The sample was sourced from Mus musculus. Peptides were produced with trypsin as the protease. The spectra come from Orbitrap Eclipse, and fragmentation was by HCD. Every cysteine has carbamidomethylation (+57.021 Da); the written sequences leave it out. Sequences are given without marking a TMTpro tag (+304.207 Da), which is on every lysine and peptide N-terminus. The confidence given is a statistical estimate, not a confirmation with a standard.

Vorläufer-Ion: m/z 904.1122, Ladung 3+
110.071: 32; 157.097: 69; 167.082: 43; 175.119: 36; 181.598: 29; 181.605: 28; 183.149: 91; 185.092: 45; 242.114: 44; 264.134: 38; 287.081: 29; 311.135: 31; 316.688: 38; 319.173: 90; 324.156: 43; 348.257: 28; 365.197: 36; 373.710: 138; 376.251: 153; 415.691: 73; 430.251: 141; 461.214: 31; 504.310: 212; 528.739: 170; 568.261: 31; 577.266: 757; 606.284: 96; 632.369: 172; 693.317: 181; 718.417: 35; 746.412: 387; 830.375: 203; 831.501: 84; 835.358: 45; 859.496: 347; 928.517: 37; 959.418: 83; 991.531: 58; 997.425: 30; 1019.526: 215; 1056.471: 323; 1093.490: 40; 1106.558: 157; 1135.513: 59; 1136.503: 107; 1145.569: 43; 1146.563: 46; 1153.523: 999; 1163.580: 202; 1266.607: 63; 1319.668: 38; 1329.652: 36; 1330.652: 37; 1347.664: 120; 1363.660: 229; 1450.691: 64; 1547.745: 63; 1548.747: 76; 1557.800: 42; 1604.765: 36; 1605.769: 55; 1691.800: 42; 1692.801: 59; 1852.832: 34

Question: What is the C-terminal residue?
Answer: Arginine, i.e. R.

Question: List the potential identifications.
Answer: AQQNLCSGPSPLPPEHSGTEGSR
Confidence in the match: 0.99

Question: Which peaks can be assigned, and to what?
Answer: H immonium (110.071) | int(PS-CO) (157.097) | int(PS-H2O) (167.082) | y1 (175.119) | int(PS) (185.092) | int(SGP) (242.114) | y3 (319.173) | int(PPE) (324.156) | a1 (348.257) | b1 (376.251) | y8²⁺ (415.691) | int(PPEH) (461.214) | b2 (504.310) | y10²⁺ (528.739) | y11-H2O²⁺ (568.261) | y11²⁺ (577.266) | y6 (606.284) | b3 (632.369) | y7 (693.317) | a4 (718.417) | b4 (746.412) | y8 (830.375) | a5 (831.501) | b5 (859.496) | y9 (959.418) | a6 (991.531) | b6 (1019.526) | y10 (1056.471) | b7 (1106.558) | y11-H2O (1135.513) | y11-NH3 (1136.503) | b8-H2O (1145.569) | b8-NH3 (1146.563) | y11 (1153.523) | b8 (1163.580) | y12 (1266.607) | a10 (1319.668) | b10-H2O (1329.652) | b10-H2O iso1 (1330.652) | b10 (1347.664) | y13 (1363.660) | y14 (1450.691) | y15 (1547.745) | y15 iso1 (1548.747) | b12 (1557.800) | y16 (1604.765) | y16 iso1 (1605.769) | y17 (1691.800) | y17 iso1 (1692.801)